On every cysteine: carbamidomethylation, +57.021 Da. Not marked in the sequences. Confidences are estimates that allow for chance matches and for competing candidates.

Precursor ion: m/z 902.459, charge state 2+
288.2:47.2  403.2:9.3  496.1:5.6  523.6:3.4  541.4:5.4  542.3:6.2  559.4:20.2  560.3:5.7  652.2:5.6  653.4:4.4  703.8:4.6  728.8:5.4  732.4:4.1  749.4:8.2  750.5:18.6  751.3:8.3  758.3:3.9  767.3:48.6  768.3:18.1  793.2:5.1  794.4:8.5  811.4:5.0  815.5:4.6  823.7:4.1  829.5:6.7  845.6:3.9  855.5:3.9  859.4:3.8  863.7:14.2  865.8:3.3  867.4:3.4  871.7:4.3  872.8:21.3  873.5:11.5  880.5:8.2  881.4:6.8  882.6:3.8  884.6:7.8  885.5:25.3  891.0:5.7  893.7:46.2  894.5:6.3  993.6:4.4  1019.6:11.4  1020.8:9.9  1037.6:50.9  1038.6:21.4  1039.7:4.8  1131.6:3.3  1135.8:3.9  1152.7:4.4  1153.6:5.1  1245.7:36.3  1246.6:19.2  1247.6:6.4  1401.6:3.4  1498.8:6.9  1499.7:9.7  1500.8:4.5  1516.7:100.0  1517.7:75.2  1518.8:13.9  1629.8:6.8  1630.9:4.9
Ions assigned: 288.2 = y2 +IR, 403.2 = y3 +D, 559.4 = y4 +R, 811.4 = y6 +HD, 1037.6 = y8 +LI, 1152.7 = y9 +D, 823.7 = y13 2+, 652.2 = b6, 767.3 = b7 +D, 880.5 = b8 +L, 993.6 = b9 +I, 1245.7 = b11 +HD, 1401.6 = b12 +R, 1516.7 = b13 +D, 1629.8 = b14 +I, 541.4 = y4-H2O, 542.3 = y4-NH3, 794.4 = y6-NH3, 1019.6 = y8-H2O, 749.4 = b7-H2O, 1498.8 = b13-H2O, 1499.7 = b13-NH3, 893.7 = parent-H2O 2+, 560.3 = y4 M+1, 768.3 = b7 M+1, 1038.6 = y8 M+1, 1246.6 = b11 M+1, 1500.8 = b13-NH3 M+1, 1517.7 = b13 M+1, 1630.9 = b14 M+1
Candidate sequences: {"ASLHNEDLIHDRDIR": 0.99}
Bonds covered: 9 of 14 | Organism: Staphylococcus aureus | Order taken from the database: A1-S2, L3-E6, H10-D11

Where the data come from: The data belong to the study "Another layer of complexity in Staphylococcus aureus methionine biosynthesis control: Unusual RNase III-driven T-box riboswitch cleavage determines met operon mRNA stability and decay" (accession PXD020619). Sample source (organism): Staphylococcus aureus subsp. aureus str. Newman. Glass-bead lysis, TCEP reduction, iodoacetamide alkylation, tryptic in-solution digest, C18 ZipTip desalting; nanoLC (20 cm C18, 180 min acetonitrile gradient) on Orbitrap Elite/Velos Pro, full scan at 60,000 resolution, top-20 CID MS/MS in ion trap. Sample details: strain: Newman; material: cells; medium: chemically defined medium without methionine; treatment: methionine addition after methionine deprivation; dose: 10 mM methionine; time: 240 min after methionine addition; method: Orbitrap Elite, label-free. enzyme=trypsin. Which fragmentation method? CID. Fragments were measured at unit resolution, so match them within 0.5 m/z.